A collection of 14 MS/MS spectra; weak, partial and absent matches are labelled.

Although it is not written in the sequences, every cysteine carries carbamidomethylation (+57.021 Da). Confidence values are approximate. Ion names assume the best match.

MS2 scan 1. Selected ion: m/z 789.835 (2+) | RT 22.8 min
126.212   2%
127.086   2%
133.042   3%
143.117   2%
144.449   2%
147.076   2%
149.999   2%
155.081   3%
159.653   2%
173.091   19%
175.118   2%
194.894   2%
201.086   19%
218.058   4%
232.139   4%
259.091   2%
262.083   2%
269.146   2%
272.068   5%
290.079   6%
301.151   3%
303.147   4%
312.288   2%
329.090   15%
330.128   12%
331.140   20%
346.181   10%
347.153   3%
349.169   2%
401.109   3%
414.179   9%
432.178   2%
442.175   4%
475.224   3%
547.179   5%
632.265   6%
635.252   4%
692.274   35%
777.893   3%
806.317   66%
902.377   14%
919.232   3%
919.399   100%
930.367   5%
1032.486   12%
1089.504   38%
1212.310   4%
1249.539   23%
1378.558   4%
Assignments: 175.12 [y1 +R], 232.14 [y2 +G], 346.18 [y3 +N], 475.22 [y4 +E], 635.25 [y5 +C], 692.27 [y6 +G], 806.32 [y7 +N], 919.40 [y8 +L], 1032.49 [y9 +I], 1089.50 [y10 +G], 1249.54 [y11 +C], 201.09 [b2 +AE], 330.13 [b3 +E], 547.18 [b5 +CG], 902.38 [y8-NH3], 173.09 [a2], 218.06 [int CG], 259.09 [int EE], 262.08 [int EC-CO], 272.07 [int EC-H2O], 290.08 [int EC], 331.14 [int CGI], 133.04 [immonium C(cam)]
Likeliest peptide: AEECGILNGCENGR [99%]
Mods: only the fixed ones

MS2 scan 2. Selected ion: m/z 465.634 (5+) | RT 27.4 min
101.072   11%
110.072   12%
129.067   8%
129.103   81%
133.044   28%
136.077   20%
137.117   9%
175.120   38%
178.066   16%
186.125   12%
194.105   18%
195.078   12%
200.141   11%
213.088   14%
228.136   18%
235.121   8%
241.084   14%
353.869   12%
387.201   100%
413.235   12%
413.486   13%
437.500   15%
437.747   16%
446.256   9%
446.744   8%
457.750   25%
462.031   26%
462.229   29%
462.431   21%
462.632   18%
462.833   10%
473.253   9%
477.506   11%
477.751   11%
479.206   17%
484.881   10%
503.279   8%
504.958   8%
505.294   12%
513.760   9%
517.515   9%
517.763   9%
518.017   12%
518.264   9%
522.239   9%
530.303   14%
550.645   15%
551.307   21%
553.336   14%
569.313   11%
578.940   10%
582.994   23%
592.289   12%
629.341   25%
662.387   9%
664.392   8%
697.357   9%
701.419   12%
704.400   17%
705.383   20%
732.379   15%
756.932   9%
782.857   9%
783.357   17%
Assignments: 175.12 [y1 +R], 387.20 [y3 +PD], 194.11 [y3 2+], 629.34 [y6 +GGK], 756.93 [y14 2+], 504.96 [y14 3+], 550.65 [y15 3+ +H], 582.99 [y16 3+ +P], 241.08 [b2-NH3], 782.86 [b13-H2O 2+], 783.36 [b13-NH3 2+], 101.07 [a1], 462.03 [precursor-H2O 5+], 462.23 [precursor-NH3 5+], 228.14 [int IGG], 110.07 [immonium H], 133.04 [immonium C(cam)], 462.43 [precursor-NH3 5+ 13C], 462.63 [precursor-NH3 5+ 13C2], 462.83 [precursor-NH3 5+ 13C3], 505.29 [y14 3+ 13C]
Likeliest peptide: QECCPHSTDRVVLIGGKPDR [90%]
Mods: only the fixed ones
Taxon: Homo sapiens

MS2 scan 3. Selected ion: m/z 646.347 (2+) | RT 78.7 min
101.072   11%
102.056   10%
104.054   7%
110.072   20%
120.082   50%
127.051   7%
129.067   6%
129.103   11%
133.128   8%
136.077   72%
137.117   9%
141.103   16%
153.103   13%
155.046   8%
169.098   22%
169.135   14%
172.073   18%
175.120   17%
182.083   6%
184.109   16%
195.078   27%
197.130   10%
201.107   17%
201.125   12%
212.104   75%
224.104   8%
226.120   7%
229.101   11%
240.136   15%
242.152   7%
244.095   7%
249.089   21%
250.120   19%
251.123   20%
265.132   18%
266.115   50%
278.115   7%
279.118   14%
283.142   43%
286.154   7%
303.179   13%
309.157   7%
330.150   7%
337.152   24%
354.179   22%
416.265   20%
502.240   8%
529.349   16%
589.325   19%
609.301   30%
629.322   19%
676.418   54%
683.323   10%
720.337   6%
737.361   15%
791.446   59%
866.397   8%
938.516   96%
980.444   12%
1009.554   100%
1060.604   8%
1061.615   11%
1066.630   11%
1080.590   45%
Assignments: 175.12 [y1 +R], 303.18 [y2 +Q], 416.27 [y3 +L], 529.35 [y4 +L], 676.42 [y5 +F], 791.45 [y6 +D], 938.52 [y7 +F], 1009.55 [y8 +A], 1080.59 [y9 +A], 589.33 [y10 2+ +P], 212.10 [b2 +NP], 283.14 [b3 +A], 354.18 [b4 +A], 286.15 [y2-NH3], 195.08 [b2-NH3], 265.13 [b3-H2O], 266.12 [b3-NH3], 337.15 [b4-NH3], 184.11 [a2], 141.10 [int PA-CO], 169.10 [int PA], 240.14 [int PAA], 242.15 [int LQ], 101.07 [immonium Q], 120.08 [immonium F]
Likeliest peptide: NPAAFDFLLQR [99%]
Mods: none
Taxon: Homo sapiens

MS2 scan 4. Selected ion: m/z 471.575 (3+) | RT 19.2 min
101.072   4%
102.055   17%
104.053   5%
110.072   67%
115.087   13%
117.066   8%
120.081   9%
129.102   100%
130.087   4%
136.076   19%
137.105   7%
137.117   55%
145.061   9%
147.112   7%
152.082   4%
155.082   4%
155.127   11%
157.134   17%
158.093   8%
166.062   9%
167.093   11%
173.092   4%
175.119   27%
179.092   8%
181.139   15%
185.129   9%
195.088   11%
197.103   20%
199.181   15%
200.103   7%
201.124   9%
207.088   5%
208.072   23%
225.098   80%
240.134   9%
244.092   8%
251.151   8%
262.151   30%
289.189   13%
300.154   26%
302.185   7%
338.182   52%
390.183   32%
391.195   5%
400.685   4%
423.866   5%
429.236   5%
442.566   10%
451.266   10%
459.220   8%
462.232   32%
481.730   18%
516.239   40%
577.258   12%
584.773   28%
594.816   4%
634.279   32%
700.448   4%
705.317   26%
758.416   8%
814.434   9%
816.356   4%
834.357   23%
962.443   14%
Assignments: 175.12 [y1 +R], 262.15 [y2 +S], 391.20 [y3 +E], 462.23 [y4 +A], 577.26 [y5 +D], 634.28 [y6 +G], 705.32 [y7 +A], 834.36 [y8 +E], 481.73 [y9 2+ +K], 594.82 [y11 2+ +LI], 442.57 [y12 3+ +H], 225.10 [b2 +SH], 338.18 [b3 +L], 451.27 [b4 +I], 158.09 [y1-NH3], 816.36 [y8-H2O], 207.09 [b2-H2O], 197.10 [a2], 244.09 [int AGD], 251.15 [int HL], 102.06 [immonium E], 110.07 [immonium H]
Likeliest peptide: SHLIKEAGDAESR [99%]
Mods: none
Taxon: Homo sapiens

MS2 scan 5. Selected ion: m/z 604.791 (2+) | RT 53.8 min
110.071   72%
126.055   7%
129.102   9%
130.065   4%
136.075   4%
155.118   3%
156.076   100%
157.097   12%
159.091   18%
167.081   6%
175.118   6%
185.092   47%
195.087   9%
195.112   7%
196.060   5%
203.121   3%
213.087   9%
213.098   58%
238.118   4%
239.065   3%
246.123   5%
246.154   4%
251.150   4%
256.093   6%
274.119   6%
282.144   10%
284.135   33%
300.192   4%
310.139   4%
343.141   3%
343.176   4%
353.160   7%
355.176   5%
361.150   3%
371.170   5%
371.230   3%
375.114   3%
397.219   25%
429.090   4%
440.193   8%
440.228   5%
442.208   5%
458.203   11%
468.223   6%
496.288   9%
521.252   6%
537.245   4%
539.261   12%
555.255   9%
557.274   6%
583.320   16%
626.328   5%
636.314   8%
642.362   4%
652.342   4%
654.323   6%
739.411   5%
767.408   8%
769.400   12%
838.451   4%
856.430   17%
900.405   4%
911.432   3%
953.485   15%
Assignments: 156.08 [y1 +H], 213.10 [y2 +G], 284.14 [y3 +A], 397.22 [y4 +L], 496.29 [y5 +V], 583.32 [y6 +S], 769.40 [y7 +W], 856.43 [y8 +S], 953.49 [y9 +P], 256.09 [b2 +[+43.0058]-DP], 195.09 [y2-H2O], 157.10 [int PS-CO], 167.08 [int PS-H2O], 185.09 [int PS], 195.11 [int PP], 246.12 [int SW-CO], 274.12 [int SW], 282.14 [int PPS], 300.19 [int SVL], 343.14 [int SWS-H2O], 353.16 [int PSW-H2O], 361.15 [int SWS], 371.17 [int PSW], 371.23 [int SVLA], 458.20 [int PSWS], 468.22 [int PPSW], 555.26 [int PPSWS], 557.27 [int PSWSV], 654.32 [int PPSWSV], 110.07 [immonium H], 159.09 [immonium W]
Likeliest peptide: [+43.0058]-DPPSWSVLAGH [99%]
Mods: carbamylation on the N-terminus
Taxon: Homo sapiens

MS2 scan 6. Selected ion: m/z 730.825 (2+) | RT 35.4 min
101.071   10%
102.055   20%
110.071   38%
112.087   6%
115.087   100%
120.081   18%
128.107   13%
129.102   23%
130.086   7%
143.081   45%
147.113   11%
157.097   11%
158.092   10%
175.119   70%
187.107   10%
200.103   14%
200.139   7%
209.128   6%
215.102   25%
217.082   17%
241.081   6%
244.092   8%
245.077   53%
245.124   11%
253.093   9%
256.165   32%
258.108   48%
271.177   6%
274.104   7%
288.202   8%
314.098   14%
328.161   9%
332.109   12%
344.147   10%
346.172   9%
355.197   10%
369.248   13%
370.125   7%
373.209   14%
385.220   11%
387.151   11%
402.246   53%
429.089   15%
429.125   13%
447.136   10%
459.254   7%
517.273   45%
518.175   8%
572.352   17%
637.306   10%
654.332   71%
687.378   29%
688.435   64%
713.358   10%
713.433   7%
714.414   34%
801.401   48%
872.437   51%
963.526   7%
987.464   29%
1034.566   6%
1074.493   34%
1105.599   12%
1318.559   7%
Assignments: 175.12 [y1 +R], 288.20 [y2 +L], 402.25 [y3 +N], 517.27 [y4 +D], 654.33 [y5 +H], 801.40 [y6 +F], 872.44 [y7 +A], 987.46 [y8 +D], 1074.49 [y9 +S], 1318.56 [y11 +DE], 143.08 [b1 +[+43.0058]-V], 258.11 [b2 +D], 387.15 [b3 +E], 158.09 [y1-NH3], 271.18 [y2-NH3], 385.22 [y3-NH3], 637.31 [y5-NH3], 115.09 [a1], 217.08 [int ES], 245.08 [int DE], 253.09 [int HD], 274.10 [int SDA], 314.10 [int DES-H2O], 332.11 [int DES], 447.14 [int DESD], 102.06 [immonium E], 110.07 [immonium H], 112.09 [immonium R-NH3], 120.08 [immonium F]
Likeliest peptide: [+43.0058]-VDESDAFHDNLR [99%]
Mods: carbamylation on the N-terminus
Taxon: Homo sapiens

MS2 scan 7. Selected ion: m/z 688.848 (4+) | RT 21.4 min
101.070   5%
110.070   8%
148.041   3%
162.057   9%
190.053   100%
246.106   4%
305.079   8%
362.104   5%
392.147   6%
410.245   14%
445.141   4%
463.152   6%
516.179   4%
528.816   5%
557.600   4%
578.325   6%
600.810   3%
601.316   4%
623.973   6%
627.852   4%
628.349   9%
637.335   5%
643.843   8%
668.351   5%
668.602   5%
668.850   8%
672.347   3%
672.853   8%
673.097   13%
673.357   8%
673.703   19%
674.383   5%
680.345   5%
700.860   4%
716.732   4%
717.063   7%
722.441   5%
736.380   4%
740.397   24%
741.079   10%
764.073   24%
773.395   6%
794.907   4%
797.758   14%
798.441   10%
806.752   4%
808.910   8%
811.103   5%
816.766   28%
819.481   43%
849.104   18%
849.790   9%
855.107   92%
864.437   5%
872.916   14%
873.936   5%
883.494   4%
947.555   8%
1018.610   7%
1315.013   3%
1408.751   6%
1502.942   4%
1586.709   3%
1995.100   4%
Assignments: 722.44 [y6], 819.48 [y7 +P], 410.25 [y7 2+], 947.56 [y8 +Q], 578.33 [y10 2+ +HA], 673.70 [y19 3+], 740.40 [y21 3+ +AE], 764.07 [y22 3+ +A], 797.76 [y23 3+ +T], 816.77 [y24 3+ +G], 855.11 [y25 3+ +D], 190.05 [b1 +[+42.0106]-M[+15.9949]], 305.08 [b2 +D], 362.10 [b3 +G], 463.15 [b4 +T], 445.14 [b4-H2O], 516.18 [b5-H2O], 162.06 [a1], 101.07 [immonium Q], 110.07 [immonium H]
Likeliest peptide: [+42.0106]-M[+15.9949]DGTAAEPRPGAGSLQHAQPPPQPRK [90%]
Mods: acetylation on the N-terminus and oxidation on M1

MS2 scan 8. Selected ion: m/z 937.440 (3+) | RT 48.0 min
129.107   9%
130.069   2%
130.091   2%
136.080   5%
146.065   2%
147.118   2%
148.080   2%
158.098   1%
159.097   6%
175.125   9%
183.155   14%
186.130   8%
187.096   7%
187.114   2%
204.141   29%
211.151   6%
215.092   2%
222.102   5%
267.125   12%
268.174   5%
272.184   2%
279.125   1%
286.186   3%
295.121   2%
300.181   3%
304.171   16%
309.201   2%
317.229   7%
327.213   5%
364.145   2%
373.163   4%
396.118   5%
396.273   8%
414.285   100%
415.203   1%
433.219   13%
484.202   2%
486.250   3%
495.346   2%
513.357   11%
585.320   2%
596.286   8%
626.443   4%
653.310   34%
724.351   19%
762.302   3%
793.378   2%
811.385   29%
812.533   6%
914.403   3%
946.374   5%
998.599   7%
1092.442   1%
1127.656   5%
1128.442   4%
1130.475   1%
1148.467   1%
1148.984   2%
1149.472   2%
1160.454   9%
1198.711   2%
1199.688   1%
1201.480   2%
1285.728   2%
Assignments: 1149.47 [b20 2+]
Likeliest peptide: AEEEAENAPRMHCSAEGEWLVPIGK [60%]

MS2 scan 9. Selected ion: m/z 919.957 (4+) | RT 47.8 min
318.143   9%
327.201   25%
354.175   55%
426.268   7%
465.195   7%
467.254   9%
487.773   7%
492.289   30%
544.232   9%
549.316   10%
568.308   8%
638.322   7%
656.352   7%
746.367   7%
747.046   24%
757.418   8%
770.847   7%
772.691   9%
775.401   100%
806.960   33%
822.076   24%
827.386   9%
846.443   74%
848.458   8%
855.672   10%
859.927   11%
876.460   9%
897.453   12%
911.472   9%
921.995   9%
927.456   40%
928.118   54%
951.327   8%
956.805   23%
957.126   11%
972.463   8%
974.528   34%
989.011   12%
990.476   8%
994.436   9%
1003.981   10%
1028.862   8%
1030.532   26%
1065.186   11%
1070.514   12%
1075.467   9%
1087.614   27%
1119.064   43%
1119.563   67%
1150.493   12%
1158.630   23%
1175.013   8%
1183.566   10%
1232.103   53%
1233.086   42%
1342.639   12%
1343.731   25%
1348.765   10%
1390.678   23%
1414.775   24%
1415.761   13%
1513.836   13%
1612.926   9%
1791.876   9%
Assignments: 492.29 [y4], 549.32 [y5 +G], 775.40 [y7 +PE], 846.44 [y8 +A], 974.53 [y9 +K], 487.77 [y9 2+], 1087.61 [y10 +I], 1791.88 [y17], 989.01 [y19 2+ +GK], 1119.06 [y21 2+ +PY], 746.37 [y21 3+], 1183.57 [y22 2+ +E], 1232.10 [y23 2+ +P], 1390.68 [y26 2+ +PGY], 927.46 [y26 3+], 1070.51 [y30 3+], 897.45 [b8], 318.14 [int PGY], 354.18 [int PQQ], 544.23 [int PGYPE], 568.31 [int PQQLT], 1119.56 [y21 2+ 13C]
Likeliest peptide: ELPQQLTSPGYPEPYGKGQESSTDIKAPEGFAVR [90%]
Mods: none
Taxon: Homo sapiens

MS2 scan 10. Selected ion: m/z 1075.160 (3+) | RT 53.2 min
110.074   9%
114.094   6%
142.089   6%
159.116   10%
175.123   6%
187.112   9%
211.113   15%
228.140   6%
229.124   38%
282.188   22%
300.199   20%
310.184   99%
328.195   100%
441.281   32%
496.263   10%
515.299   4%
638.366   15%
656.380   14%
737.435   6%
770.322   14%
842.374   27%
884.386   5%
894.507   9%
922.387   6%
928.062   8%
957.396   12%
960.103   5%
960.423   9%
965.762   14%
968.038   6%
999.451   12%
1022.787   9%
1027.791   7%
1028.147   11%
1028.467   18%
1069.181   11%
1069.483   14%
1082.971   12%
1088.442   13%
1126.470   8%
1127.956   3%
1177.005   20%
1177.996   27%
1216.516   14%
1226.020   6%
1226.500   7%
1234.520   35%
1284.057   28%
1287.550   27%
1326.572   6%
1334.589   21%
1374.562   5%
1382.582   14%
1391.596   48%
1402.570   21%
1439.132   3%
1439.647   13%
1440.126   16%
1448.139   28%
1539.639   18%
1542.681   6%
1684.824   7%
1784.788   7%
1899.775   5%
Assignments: 1784.79 [y15], 1439.65 [b13], 1382.58 [b24 2+], 884.39 [y15-NH3 2+], 1226.02 [y21-H2O 2+], 1226.50 [y21-NH3 2+], 1326.57 [y23-NH3 2+], 1440.13 [y25-NH3 2+], 1069.48 [precursor-NH3 3+], 110.07 [immonium H]
Likeliest peptide: [+42.0106]-VSVINTVDTSHEDMIHDAQMDYYGTRLA [55%]; KKSPATPQAKPDGVTATAADEEEDEYSGGLC selected as M+1 [5%]
More than one sequence is compatible with the scan.

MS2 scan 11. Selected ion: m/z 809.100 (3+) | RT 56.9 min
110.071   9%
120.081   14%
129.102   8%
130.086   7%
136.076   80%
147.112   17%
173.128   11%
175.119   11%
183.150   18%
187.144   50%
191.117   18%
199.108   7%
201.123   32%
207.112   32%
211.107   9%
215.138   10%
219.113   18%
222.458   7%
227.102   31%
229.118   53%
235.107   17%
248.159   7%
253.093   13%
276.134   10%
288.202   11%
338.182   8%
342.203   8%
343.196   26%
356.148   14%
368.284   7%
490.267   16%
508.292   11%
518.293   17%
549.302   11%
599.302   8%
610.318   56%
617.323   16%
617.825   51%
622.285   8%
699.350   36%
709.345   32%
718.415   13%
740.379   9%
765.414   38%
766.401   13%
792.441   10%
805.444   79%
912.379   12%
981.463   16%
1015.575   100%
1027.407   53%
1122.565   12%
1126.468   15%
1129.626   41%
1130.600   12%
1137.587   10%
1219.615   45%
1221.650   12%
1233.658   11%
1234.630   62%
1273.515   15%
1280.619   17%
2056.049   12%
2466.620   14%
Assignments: 175.12 [y1 +R], 288.20 [y2 +L], 518.29 [y4 +TE], 718.42 [y6 +TV], 805.44 [y7 +S], 1015.58 [y9 +PI], 508.29 [y9 2+], 1129.63 [y10 +N], 229.12 [b2 +EV], 342.20 [b3 +I], 211.11 [b2-H2O], 201.12 [a2], 599.30 [int PSTLAE]
Likeliest peptide: EVIPSTLAEN[+0.9840]AGLNPISTVTELR [55%]; EVIPSTLAENAGLN[+0.9840]PISTVTELR [30%]
Localization is not certain.
Taxon: Homo sapiens

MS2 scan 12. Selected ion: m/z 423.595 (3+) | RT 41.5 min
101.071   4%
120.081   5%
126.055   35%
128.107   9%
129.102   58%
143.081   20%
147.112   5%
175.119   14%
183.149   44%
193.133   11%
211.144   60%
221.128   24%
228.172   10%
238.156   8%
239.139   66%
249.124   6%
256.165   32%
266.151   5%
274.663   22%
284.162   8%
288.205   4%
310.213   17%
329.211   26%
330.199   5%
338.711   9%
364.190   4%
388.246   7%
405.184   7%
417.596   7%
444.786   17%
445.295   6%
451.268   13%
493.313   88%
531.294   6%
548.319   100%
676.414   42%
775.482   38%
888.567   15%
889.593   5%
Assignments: 175.12 [y1 +R], 288.21 [y2 +L], 451.27 [y3 +Y], 548.32 [y4 +P], 274.66 [y4 2+], 676.41 [y5 +K], 338.71 [y5 2+], 775.48 [y6 +V], 388.25 [y6 2+], 888.57 [y7 +L], 444.79 [y7 2+], 493.31 [y8 2+ +P], 329.21 [y8 3+], 284.16 [b2 +[+42.0106]-QL], 531.29 [y4-NH3], 330.20 [y5-NH3 2+], 266.15 [b2-H2O], 364.19 [b3-NH3], 143.08 [a1], 256.17 [a2], 417.60 [precursor-H2O 3+], 183.15 [int LP-CO], 211.14 [int LP], 228.17 [int VK], 310.21 [int PLV], 101.07 [immonium Q]
Likeliest peptide: [+42.0106]-QLPLVKPYLR [99%]
Mods: acetylation on the N-terminus

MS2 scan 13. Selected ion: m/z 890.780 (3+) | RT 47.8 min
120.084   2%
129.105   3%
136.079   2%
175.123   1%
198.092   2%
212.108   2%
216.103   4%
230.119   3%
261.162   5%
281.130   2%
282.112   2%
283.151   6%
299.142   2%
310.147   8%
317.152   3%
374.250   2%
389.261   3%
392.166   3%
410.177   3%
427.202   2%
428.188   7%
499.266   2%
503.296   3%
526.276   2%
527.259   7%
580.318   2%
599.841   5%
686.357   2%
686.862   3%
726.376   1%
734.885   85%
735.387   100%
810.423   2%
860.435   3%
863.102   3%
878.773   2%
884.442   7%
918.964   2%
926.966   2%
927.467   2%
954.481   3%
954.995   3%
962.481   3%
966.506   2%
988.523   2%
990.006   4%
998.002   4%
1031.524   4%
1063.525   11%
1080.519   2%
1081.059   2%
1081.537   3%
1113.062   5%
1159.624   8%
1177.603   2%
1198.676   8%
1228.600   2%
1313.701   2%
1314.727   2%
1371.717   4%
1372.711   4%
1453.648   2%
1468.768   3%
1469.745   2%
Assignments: nothing assigned
Likeliest peptide: [+42.0106]-LFTFNVKFYPPDPSQLTEDITR [60%]

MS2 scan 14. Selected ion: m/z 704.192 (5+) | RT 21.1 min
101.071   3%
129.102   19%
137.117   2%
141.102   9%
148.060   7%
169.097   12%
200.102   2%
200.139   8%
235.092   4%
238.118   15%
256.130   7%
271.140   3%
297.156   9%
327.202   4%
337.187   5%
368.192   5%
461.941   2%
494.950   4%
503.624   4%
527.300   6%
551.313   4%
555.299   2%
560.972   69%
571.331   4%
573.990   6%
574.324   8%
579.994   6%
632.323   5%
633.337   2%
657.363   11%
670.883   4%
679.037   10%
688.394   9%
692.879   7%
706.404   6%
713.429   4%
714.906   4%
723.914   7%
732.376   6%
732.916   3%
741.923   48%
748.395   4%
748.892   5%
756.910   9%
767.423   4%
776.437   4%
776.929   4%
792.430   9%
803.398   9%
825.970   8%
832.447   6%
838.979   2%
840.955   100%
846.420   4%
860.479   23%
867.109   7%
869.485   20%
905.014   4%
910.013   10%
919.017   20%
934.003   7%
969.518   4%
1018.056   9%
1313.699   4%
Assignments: 148.06 [y1 +E], 235.09 [y2 +S], 632.32 [y6], 657.36 [y12 2+], 692.88 [y13 2+ +A], 756.91 [y14 2+ +Q], 792.43 [y15 2+ +A], 840.96 [y16 2+ +P], 560.97 [y16 3+], 934.00 [y18 2+ +SV], 969.52 [y19 2+ +A], 1018.06 [y20 2+ +P], 679.04 [y20 3+], 200.14 [b2 +AK], 713.43 [b7], 571.33 [b11 2+], 670.88 [b13 2+ +QA], 706.40 [b14 2+ +A], 741.92 [b15 2+ +A], 494.95 [b15 3+], 527.30 [b16 3+ +P], 825.97 [b17 2+ +A], 869.49 [b18 2+ +S], 579.99 [b18 3+], 919.02 [b19 2+ +V], 748.40 [y14-NH3 2+], 832.45 [y16-NH3 2+], 732.92 [b15-H2O 2+], 860.48 [b18-H2O 2+], 910.01 [b19-H2O 2+], 141.10 [int AP-CO], 169.10 [int AP], 200.10 [int AQ], 238.12 [int PAS-H2O], 256.13 [int PAS], 271.14 [int AQA], 297.16 [int PAQ], 327.20 [int PTK], 368.19 [int PAQA], 101.07 [immonium Q], 748.89 [y14-NH3 2+ 13C]
Likeliest peptide: AKAKAKDQTKAQAAAPASVPAQAPKRTQAPTKASE [99%]
Mods: none
Taxon: Homo sapiens

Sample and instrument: Derived from Homo sapiens. Frag. method: HCD.